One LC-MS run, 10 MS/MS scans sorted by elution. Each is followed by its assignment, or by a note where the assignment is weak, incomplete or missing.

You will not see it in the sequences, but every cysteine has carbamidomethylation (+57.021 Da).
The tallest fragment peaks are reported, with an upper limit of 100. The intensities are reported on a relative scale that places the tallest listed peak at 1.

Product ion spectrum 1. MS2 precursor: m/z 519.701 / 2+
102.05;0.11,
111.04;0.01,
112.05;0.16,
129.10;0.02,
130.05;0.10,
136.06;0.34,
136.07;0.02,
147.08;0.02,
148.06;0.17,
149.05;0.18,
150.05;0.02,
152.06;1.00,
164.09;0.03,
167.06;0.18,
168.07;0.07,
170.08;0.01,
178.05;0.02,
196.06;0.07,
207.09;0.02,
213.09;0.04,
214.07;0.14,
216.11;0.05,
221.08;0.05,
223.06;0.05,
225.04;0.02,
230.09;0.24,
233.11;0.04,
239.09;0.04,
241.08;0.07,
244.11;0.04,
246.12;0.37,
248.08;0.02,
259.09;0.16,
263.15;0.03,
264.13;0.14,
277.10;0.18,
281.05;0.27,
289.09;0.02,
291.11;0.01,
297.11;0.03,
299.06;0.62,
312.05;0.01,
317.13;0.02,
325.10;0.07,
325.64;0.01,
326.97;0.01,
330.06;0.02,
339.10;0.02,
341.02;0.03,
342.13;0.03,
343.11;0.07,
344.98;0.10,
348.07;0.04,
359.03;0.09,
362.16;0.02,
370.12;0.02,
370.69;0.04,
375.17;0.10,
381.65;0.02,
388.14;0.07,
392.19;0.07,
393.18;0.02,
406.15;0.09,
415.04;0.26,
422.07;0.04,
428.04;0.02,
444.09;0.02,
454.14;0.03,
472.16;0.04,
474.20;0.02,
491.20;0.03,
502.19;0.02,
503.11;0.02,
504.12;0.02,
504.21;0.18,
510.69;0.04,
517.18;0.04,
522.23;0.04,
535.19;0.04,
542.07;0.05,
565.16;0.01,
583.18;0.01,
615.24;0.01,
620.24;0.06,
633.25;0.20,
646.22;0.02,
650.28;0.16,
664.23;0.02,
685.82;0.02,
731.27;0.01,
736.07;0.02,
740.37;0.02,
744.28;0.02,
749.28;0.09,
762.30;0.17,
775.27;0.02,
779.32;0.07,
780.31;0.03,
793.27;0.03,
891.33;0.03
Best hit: LTCEEEEE 0.98
Theoretical neutral mass: 1037.3859 Da
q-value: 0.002
Matched peaks: 633.25 (b5), 277.10 (y2), 504.21 (b4), 762.30 (b6), 148.06 (y1), 259.09 (y2-H2O), 102.05 (imm E), 130.05 (y1-H2O), 375.17 (b3), 406.15 (y3), 388.14 (y3-H2O), 517.18 (y4-H2O), 535.19 (y4), 510.69 (parent-H2O++), 891.33 (b7), 744.28 (b6-H2O), 646.22 (y5-H2O), 664.23 (y5), 615.24 (b5-H2O)

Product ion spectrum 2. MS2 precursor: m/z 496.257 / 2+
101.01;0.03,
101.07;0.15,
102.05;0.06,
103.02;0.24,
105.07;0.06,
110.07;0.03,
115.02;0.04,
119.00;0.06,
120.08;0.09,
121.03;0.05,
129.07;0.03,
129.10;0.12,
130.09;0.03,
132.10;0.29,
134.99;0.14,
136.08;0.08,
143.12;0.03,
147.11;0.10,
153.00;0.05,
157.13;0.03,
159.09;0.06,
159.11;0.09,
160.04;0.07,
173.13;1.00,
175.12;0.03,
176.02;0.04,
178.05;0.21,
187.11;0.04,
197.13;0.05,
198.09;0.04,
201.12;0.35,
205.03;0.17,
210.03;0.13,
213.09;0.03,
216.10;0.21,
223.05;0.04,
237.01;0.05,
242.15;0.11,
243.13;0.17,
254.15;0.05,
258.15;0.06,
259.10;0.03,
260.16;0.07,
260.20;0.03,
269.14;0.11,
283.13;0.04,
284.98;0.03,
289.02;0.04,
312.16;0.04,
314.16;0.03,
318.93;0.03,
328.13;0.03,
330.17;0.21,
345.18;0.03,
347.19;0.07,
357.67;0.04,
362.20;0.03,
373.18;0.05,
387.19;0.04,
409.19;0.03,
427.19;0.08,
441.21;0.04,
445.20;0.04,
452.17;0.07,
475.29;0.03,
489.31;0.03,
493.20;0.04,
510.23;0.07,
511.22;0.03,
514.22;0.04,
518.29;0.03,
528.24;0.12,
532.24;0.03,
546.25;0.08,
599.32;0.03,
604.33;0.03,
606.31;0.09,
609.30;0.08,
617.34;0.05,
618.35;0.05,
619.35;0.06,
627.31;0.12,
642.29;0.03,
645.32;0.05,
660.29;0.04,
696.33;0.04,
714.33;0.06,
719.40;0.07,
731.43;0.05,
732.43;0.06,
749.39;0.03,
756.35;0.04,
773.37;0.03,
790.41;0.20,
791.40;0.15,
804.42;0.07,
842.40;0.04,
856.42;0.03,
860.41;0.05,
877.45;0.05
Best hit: SLGSGGSVSQL 0.99
Theoretical neutral mass: 990.4982 Da
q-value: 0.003
Organism: Homo sapiens
Matched peaks: 173.13 (a2), 201.12 (b2), 132.10 (y1), 330.17 (y3-NH3), 243.13 (y2-NH3), 101.07 (imm Q), 528.24 (b7-H2O), 627.31 (b8-H2O), 242.15 (y2-H2O), 546.25 (b7), 347.19 (y3), 260.16 (y2), 714.33 (b9-H2O), 258.15 (b3), 645.32 (b8), 860.41 (b10), 441.21 (b6-H2O), 842.40 (b10-H2O), 773.37 (y9-H2O), 345.18 (b4)

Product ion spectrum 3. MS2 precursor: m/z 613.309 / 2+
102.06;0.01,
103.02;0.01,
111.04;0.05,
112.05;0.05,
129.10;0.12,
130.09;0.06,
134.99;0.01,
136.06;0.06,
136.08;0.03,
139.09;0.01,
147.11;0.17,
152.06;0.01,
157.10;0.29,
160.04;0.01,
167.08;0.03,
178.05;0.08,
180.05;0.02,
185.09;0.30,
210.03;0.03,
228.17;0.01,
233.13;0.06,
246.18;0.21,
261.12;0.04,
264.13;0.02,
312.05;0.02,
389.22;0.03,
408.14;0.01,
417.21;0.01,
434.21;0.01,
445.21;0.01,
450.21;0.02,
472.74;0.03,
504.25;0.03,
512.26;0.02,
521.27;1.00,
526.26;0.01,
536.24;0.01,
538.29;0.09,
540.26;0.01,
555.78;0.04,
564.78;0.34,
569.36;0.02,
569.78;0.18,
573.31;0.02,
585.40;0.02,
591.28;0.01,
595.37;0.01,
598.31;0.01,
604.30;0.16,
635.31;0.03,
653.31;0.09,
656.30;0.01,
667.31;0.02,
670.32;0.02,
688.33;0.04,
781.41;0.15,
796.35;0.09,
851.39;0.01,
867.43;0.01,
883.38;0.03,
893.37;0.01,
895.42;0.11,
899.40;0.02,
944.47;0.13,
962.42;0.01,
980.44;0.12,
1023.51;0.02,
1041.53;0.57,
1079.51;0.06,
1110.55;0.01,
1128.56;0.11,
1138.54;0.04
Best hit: PSPYKDYEVK 0.99
Theoretical neutral mass: 1224.6027 Da
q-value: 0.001
Organism: Homo sapiens
Matched peaks: 521.27 (y8++), 1041.53 (y8), 564.78 (y9++), 185.09 (b2), 157.10 (a2), 246.18 (y2), 147.11 (y1), 604.30 (parent-H2O++), 781.41 (y6), 944.47 (y7), 129.10 (y1-H2O), 980.44 (b8), 1128.56 (y9), 796.35 (int PYKDYE), 538.29 (y4), 653.31 (y5), 233.13 (int PY-CO), 1079.51 (b9), 130.09 (y1-NH3), 261.12 (int PY), 555.78 (y9-H2O++), 688.33 (b6), 389.22 (int PYK), 167.08 (b2-H2O), 504.25 (int PYKD), 136.08 (imm Y), 472.74 (y7++), 635.31 (y5-H2O), 1023.51 (y8-H2O), 670.32 (b6-H2O), 573.31 (b5), 512.26 (y8-H2O++), 667.31 (int PYKDY), 264.13 (b3-H2O), 445.21 (b4), 540.26 (b9++), 962.42 (b8-H2O), 228.17 (y2-H2O), 417.21 (a4), 1110.55 (y9-H2O), 408.14 (int DYE), 102.06 (imm E), 536.24 (int KDYE), 851.39 (b7)

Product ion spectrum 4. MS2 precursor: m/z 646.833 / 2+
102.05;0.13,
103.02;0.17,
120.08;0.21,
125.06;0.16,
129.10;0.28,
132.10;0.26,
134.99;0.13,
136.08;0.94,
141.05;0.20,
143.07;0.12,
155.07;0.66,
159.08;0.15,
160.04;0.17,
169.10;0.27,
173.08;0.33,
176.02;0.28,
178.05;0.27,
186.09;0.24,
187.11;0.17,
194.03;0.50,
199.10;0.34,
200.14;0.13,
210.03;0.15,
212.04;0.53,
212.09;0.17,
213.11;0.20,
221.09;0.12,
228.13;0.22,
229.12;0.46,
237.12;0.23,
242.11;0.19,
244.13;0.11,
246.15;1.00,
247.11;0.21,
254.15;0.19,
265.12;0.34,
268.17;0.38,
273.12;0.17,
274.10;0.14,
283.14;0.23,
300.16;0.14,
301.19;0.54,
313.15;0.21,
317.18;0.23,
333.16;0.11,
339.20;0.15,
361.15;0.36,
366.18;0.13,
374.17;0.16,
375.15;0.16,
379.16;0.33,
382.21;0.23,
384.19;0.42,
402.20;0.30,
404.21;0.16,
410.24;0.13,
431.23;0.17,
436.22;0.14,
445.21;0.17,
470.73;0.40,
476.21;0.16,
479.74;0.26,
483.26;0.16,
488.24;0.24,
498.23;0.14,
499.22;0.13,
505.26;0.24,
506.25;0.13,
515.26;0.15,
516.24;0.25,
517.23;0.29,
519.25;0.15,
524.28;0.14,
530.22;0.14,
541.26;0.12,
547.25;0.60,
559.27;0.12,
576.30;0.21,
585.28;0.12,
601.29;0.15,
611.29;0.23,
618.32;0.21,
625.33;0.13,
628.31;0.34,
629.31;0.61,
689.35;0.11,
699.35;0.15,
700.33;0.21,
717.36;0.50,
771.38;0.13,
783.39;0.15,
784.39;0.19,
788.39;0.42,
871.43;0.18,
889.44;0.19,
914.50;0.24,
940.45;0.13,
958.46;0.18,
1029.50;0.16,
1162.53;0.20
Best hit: YTNPAVAATSANL 0.99
Theoretical neutral mass: 1291.6408 Da
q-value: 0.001
Organism: Homo sapiens
Matched peaks: 246.15 (y2), 136.08 (imm Y), 547.25 (b5), 717.36 (b7), 229.12 (y2-NH3), 788.39 (b8), 384.19 (int TNPA), 268.17 (int PAV), 361.15 (b3-H2O), 265.12 (b2), 628.31 (b6-H2O), 379.16 (b3), 132.10 (y1), 505.26 (y5), 914.50 (y10), 488.24 (y5-NH3), 317.18 (y3), 237.12 (a2), 283.14 (int NPA), 382.21 (int NPAV), 228.13 (y2-H2O), 313.15 (int TNP), 247.11 (b2-H2O), 576.30 (y6), 700.33 (b7-NH3), 889.44 (b9), 958.46 (b10-H2O), 871.43 (b9-H2O), 273.12 (int SAN), 476.21 (b4), 374.17 (int TSAN), 404.21 (y4), 1029.50 (b11-H2O), 699.35 (b7-H2O), 519.25 (a5), 339.20 (int PAVA), 300.16 (y3-NH3), 530.22 (b5-NH3), 410.24 (int PAVAA), 559.27 (y6-NH3), 244.13 (int AAT)

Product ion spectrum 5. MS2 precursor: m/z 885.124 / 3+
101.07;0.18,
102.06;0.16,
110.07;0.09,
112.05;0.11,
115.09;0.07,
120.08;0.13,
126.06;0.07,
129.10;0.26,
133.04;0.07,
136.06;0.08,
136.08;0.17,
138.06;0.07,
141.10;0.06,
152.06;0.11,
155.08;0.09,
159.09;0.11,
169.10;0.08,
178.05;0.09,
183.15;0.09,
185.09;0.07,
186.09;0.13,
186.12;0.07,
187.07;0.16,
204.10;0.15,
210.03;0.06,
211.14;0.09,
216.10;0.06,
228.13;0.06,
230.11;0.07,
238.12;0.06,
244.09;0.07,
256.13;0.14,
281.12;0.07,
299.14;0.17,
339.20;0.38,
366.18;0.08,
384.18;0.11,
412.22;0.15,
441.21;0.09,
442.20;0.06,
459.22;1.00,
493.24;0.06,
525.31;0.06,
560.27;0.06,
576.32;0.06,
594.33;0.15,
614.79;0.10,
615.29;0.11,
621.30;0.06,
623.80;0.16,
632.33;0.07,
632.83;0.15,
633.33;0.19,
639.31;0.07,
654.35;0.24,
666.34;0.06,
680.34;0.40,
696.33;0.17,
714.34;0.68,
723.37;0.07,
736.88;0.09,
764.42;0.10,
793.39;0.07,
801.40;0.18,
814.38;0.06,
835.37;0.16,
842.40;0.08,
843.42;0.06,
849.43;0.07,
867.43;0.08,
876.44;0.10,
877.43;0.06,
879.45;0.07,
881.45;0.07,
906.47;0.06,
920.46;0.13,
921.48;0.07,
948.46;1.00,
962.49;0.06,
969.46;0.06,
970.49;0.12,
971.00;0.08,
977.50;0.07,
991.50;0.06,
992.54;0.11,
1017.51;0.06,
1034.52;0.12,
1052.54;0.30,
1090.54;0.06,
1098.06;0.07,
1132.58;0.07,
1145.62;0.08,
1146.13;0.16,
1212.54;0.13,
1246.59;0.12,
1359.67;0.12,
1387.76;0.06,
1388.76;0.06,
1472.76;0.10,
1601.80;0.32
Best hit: NEAGRSGYIPSNILEPLQPGTPGTQG 0.99
Theoretical neutral mass: 2652.3144 Da
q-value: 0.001
Organism: Homo sapiens
Matched peaks: 948.46 (b9), 459.22 (y5), 714.34 (y8), 680.34 (b13++), 339.20 (int PLQ), 1601.80 (b15), 1052.54 (y11), 654.35 (int PSNILE), 101.07 (imm Q), 801.40 (b15++), 136.08 (imm Y), 696.33 (y8-H2O), 299.14 (b6-H2O++), 623.80 (b12++), 835.37 (b8), 102.06 (imm E), 187.07 (y2-NH3), 204.10 (y2), 594.33 (int PLQPGT), 412.22 (int IPSN), 256.13 (int PGT), 186.09 (y2-H2O), 920.46 (a9), 1246.59 (b12), 1034.52 (y11-H2O), 1359.67 (b13), 970.49 (b18++), 615.29 (b6), 614.79 (b12-H2O++), 1472.76 (b14), 736.88 (b14++), 155.08 (int PG), 441.21 (y5-H2O), 211.14 (int IP), 183.15 (int IP-CO), 842.40 (y9), 230.11 (int TQ), 244.09 (b2), 1098.06 (b21++), 879.45 (parent-NH3+++), 185.09 (int PS), 1132.58 (y22-H2O++), 906.47 (b17++), 238.12 (int PGT-H2O), 525.31 (int PSNIL), 442.20 (y5-NH3), 216.10 (a2), 228.13 (int NI), 560.27 (y6)

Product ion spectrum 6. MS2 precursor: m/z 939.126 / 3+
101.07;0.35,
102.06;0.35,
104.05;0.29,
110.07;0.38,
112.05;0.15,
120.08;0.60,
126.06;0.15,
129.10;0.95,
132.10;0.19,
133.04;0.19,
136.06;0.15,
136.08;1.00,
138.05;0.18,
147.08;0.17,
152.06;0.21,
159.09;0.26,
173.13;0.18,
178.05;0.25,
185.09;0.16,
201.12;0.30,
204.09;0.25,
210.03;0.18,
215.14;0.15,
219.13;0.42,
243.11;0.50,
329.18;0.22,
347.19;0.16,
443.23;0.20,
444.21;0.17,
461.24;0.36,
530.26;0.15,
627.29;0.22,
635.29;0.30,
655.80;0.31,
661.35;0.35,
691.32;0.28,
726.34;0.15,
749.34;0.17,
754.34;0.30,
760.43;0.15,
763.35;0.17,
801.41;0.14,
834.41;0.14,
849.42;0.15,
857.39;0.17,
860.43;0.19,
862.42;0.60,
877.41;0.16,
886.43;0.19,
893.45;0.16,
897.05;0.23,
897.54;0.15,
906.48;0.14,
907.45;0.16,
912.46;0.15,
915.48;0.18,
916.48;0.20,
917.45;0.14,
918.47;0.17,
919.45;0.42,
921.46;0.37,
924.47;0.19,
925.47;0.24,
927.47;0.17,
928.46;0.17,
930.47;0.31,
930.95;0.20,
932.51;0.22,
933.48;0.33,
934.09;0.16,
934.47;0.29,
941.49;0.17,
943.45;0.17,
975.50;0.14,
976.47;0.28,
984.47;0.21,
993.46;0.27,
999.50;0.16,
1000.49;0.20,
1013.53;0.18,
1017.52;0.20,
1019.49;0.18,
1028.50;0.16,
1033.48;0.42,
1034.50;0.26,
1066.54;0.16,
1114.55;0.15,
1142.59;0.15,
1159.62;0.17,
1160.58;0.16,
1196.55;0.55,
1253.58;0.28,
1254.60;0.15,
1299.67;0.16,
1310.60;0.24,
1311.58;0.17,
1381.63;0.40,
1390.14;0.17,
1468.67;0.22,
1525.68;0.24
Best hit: SPYEKVSAGNGGSSLSYTNPAVAATSAN(deam)L at M+1 0.40; else something unlisted 0.60
Matched peaks: 136.08 (imm Y), 862.42 (b8), 1033.48 (b10), 919.45 (b9), 102.06 (imm E), 1034.50 (b21++), 916.48 (y10 isotope), 132.10 (y1), 915.48 (y10), 1160.58 (y25-H2O++), 185.09 (b2), 801.41 (y9-NH3)

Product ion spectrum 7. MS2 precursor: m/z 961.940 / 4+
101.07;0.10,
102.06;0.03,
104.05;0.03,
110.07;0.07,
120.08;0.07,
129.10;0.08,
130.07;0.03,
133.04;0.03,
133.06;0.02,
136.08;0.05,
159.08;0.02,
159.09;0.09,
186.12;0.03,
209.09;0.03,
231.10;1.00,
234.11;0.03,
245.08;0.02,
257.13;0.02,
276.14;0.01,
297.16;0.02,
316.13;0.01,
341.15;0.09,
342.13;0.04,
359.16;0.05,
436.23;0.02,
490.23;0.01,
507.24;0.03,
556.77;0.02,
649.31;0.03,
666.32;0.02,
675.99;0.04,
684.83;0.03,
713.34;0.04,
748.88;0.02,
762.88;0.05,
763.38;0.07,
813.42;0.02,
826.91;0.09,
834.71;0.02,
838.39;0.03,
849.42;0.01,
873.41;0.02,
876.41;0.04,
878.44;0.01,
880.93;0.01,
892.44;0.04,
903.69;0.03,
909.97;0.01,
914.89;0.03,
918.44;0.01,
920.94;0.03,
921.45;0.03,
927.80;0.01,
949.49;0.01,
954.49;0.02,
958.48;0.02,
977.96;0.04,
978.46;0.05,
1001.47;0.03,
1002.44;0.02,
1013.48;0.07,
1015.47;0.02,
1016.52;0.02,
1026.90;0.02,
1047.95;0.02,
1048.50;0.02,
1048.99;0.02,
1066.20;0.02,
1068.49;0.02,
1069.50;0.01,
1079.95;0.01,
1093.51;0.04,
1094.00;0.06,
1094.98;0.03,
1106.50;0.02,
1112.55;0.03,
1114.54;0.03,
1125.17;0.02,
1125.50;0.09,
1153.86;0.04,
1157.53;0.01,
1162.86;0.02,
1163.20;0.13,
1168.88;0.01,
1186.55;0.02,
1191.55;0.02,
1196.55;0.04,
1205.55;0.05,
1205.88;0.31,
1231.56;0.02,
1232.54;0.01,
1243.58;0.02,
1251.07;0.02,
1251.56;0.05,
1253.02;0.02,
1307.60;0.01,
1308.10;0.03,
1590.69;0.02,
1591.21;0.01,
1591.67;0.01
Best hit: MRECISVHVGQAGVQMGNACWELYCLEHGIQPD 0.99
Theoretical neutral mass: 3843.7048 Da
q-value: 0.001
Organism: Homo sapiens
Matched peaks: 231.10 (y2), 101.07 (imm Q), 159.09 (imm W), 341.15 (y3-H2O), 826.91 (b15++), 1013.48 (b8), 110.07 (imm H), 763.38 (b14++ isotope), 136.08 (imm Y), 762.88 (b14++), 978.46 (b18++ isotope), 359.16 (y3), 1205.55 (b31+++), 675.99 (b19+++), 892.44 (b16++), 713.34 (b13++), 1093.51 (b20++), 876.41 (b7), 342.13 (y3-NH3), 977.96 (b18++), 684.83 (b12++), 102.06 (imm E), 921.45 (b17++ isotope), 649.31 (b11++), 1308.10 (b23++ isotope), 1112.55 (b9), 133.04 (imm C(cam)), 507.24 (b8++), 920.94 (b17++), 104.05 (imm M), 1162.86 (b30+++), 1251.07 (b22++), 1068.49 (y9), 436.23 (int HGIQ), 1125.17 (b29+++), 556.77 (b9++), 1231.56 (y10), 257.13 (int GQA), 1186.55 (b21++), 666.32 (y6), 1307.60 (b23++), 316.13 (int WE)

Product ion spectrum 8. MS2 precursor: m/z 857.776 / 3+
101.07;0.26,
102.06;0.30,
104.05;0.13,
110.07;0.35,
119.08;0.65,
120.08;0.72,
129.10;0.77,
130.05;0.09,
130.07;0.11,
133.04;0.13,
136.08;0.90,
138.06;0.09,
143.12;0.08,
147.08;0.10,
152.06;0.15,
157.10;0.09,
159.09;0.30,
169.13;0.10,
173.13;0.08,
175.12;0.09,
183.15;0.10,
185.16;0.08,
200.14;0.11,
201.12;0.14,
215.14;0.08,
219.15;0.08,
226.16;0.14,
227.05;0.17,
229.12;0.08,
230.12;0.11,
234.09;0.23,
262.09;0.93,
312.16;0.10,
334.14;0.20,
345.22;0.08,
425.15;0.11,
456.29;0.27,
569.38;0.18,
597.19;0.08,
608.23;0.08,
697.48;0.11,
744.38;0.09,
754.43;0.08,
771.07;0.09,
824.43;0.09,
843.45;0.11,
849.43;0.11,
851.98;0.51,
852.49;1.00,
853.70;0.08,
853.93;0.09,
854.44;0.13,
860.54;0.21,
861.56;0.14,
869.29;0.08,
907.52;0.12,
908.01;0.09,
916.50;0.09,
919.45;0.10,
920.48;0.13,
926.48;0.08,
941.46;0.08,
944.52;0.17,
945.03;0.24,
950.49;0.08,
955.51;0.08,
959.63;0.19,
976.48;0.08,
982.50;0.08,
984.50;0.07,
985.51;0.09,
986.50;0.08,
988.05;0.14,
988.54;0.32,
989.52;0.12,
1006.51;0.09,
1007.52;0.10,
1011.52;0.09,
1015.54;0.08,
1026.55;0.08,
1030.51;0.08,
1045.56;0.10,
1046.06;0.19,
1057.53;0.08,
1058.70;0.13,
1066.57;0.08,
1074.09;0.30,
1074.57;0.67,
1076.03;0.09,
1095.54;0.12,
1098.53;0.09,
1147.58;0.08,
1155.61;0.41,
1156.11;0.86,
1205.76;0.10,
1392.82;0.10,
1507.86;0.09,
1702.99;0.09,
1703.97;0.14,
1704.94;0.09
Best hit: TCYGDSGQPVDWFVVYKLPALR 0.99
Theoretical neutral mass: 2570.2628 Da
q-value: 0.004
Organism: Homo sapiens
Matched peaks: 262.09 (b2), 136.08 (imm Y), 1156.11 (y20++ isotope), 120.08 (imm F), 851.98 (y14++), 1155.61 (y20++), 159.09 (imm W), 456.29 (y4), 101.07 (imm Q), 945.03 (y16++ isotope), 234.09 (a2), 860.54 (y7), 1046.06 (y18++ isotope), 569.38 (y5), 944.52 (y16++), 988.05 (y17++), 133.04 (imm C(cam)), 697.48 (y6), 425.15 (b3), 312.16 (int PVD), 1205.76 (y10), 1045.56 (y18++), 1702.99 (y14), 1098.53 (b19-NH3++), 175.12 (y1), 597.19 (b5)

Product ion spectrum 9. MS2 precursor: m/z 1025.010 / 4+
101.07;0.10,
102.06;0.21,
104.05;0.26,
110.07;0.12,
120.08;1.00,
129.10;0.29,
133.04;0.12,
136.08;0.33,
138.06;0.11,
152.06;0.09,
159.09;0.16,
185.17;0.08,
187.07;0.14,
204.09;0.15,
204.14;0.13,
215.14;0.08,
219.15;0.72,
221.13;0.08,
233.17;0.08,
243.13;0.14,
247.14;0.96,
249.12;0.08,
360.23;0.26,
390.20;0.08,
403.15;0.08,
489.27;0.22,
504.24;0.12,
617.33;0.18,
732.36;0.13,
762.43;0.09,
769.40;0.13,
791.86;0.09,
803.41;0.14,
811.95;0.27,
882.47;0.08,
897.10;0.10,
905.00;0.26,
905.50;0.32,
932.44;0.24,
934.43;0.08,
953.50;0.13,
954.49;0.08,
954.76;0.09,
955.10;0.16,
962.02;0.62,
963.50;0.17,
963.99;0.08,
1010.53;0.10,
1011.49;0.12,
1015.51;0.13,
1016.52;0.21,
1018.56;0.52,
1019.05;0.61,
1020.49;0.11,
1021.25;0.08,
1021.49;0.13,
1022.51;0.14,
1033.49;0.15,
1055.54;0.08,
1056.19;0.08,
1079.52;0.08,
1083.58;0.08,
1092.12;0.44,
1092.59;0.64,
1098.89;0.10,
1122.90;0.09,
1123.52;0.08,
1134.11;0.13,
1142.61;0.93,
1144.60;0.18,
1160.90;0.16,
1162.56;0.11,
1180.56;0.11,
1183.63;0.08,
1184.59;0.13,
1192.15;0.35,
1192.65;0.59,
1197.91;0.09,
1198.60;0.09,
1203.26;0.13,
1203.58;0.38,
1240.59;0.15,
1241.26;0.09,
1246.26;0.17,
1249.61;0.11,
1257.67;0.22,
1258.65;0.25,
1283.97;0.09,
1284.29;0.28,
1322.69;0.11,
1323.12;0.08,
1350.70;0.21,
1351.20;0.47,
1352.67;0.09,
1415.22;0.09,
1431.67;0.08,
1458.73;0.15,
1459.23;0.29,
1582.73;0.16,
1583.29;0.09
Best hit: VFIEGADAETFSEGEMVTFINWGNLNITKIHKNADGK at M+1 0.95
Theoretical neutral mass: 4095.0048 Da
Organism: Homo sapiens
Matched peaks: 120.08 (imm F), 247.14 (b2), 1142.61 (y20++), 219.15 (a2), 962.02 (y17++), 1192.65 (y21++ isotope), 1018.56 (y18++), 1351.20 (y24++ isotope), 1203.58 (y33+++ isotope), 1192.15 (y21++), 905.50 (y16++ isotope), 1459.23 (y26++ isotope), 129.10 (y1-H2O), 1284.29 (y35+++ isotope), 811.95 (y15++), 104.05 (imm M), 360.23 (b3), 905.00 (y16++), 932.44 (b9), 1257.67 (y22++), 489.27 (b4), 1350.70 (y24++), 102.06 (imm E), 617.33 (b6), 1246.26 (y34+++), 159.09 (imm W), 1033.49 (b10), 1458.73 (y26++), 187.07 (int EG), 243.13 (int IE), 803.41 (b8), 1134.11 (y20-NH3++), 1203.26 (y33+++), 732.36 (b7), 204.14 (y2), 953.50 (y17-NH3++), 769.40 (y7), 504.24 (y5), 110.07 (imm H), 1180.56 (b11), 1020.49 (parent-NH3++++), 1162.56 (b11-H2O), 1415.22 (y25++), 1283.97 (y35+++), 1083.58 (y19-NH3++), 1055.54 (y28+++), 215.14 (int IT), 882.47 (y8), 249.12 (int TF), 221.13 (int TF-CO), 403.15 (int SEGE), 390.20 (y4), 1183.63 (y21-NH3++)

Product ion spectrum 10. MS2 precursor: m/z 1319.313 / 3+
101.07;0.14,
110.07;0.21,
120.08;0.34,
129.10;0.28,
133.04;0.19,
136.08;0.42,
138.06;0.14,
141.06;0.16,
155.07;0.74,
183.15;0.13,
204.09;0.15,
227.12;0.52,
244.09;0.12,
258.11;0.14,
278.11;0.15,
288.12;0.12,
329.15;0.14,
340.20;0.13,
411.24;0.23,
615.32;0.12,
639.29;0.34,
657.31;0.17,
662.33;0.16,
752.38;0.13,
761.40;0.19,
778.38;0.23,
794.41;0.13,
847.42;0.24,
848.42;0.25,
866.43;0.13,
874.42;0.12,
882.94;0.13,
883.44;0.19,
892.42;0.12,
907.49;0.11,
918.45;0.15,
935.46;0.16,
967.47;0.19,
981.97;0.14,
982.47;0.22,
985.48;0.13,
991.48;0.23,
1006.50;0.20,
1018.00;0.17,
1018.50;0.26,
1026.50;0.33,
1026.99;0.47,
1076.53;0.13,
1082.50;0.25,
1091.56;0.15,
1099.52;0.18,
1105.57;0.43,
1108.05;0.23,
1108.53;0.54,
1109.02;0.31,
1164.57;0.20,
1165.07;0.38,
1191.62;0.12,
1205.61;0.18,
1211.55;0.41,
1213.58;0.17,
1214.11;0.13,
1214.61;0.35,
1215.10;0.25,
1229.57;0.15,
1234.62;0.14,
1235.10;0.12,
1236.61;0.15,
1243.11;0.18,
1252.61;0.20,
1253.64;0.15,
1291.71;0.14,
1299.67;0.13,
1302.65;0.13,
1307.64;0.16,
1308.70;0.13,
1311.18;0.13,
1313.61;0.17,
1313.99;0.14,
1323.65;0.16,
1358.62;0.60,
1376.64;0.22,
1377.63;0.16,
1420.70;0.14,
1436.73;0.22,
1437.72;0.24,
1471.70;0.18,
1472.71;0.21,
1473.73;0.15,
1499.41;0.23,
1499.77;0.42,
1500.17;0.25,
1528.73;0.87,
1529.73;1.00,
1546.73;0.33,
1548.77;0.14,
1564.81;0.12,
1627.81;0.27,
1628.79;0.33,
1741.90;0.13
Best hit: GCVRTTATAASNLIEVFVDGQSVM(ox)VEPGTTVLQ(deam)ACEK 0.25; else GCVRTTATAASNLIEVFVDGQSVM(ox)VEPGTTVLQACEK at M+1 0.15; else GCVRTTATAASN(deam)LIEVFVDGQSVM(ox)VEPGTTVLQACEK 0.10; else GCVRTTATAASNLIEVFVDGQSVMVEP(ox)GTTVLQACEK at M+1 0.05; else something unlisted 0.45
Matched peaks for the first candidate: 1529.73 (b15-NH3 isotope), 1528.73 (b15-NH3), 120.08 (imm F), 1546.73 (y29-NH3++), 129.10 (y1-H2O), 1627.81 (b16-NH3), 848.42 (y7), 847.42 (b8), 133.04 (imm C(cam)), 883.44 (y16++), 967.47 (y18-NH3++), 657.31 (b6-H2O), 918.45 (b9), 1253.64 (b24-H2O++), 101.07 (imm Q), 1076.53 (b11), 874.42 (y16-H2O++)

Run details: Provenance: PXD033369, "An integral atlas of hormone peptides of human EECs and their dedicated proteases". Origin (species): Homo sapiens. The sample: genotype: PCSK1 and PCSK2 double knockout. Enzymatic digestion was performed using trypsin. Data acquired on Orbitrap Exploris 480.